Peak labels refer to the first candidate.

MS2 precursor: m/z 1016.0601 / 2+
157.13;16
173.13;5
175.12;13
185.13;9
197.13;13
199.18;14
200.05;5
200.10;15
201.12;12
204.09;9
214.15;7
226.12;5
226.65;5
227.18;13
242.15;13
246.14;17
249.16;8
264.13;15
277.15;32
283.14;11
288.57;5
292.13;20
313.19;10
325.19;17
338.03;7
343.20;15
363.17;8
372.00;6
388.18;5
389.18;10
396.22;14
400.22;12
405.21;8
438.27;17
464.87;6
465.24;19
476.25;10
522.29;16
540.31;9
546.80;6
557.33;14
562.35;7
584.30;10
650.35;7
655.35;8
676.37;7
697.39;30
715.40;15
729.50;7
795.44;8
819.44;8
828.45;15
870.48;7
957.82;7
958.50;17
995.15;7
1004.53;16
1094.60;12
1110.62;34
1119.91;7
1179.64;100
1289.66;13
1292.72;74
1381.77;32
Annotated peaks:
246.14 y2
522.29 y4
650.35 y5
242.15 b2
343.20 b3
557.33 b5
715.40 b7
1110.62 b11
1381.77 b14
325.19 b3-H2O
438.27 b4-H2O
540.31 b5-NH3
697.39 b7-H2O
1179.64 b12-H2O
1292.72 b13-H2O
214.15 a2
157.13 internal LA-CO
173.13 internal IS-CO
185.13 internal LA
199.18 internal LI-CO
200.10 internal AQ
201.12 internal IS
227.18 internal LI
249.16 internal YL-CO
264.13 internal QY-CO
277.15 internal YL
283.14 internal PAN
292.13 internal QY
313.19 internal LAQ
363.17 internal AQY
396.22 internal PANI
400.22 internal SLAQ
405.21 internal QYL
476.25 internal LAQY
Top hit: QITITGTPANISLAQYLIN
How sure: 0.90
Modified residues: none | Chemical formula: C91H151N23O29 | Calculated mass: 2030.1048 Da | Mass error: +0.4 ppm | Matched intensity: 70% | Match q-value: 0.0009 | Source protein: Poly(rC)-binding protein 3 (Pcbp3, P57722) | Protein positions: 340-358 | Taxon: Mus musculus | Measured neutral mass: 2030.106 Da | Specificity: one end was not made by the enzyme | Order not fixed by the main ion series: Q1-I2, I4-T5, G6-T7, P8-I11, S12-A14, Y16-L17, I18-N19

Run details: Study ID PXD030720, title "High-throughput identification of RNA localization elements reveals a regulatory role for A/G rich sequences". Taxonomy: Mus musculus. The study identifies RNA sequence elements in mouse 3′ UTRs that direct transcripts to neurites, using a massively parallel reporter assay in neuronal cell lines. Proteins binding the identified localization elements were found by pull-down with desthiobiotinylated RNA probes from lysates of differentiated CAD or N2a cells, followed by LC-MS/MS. Conditions of this sample: material: RNA pull-down eluate from differentiated neuronal cell lysate; extract: desthiobiotinylated RNA affinity purification. Digestion protease: trypsin. Spectrometer: Q Exactive HF. Fragments with a clear isotope pattern were recalculated as singly charged ions.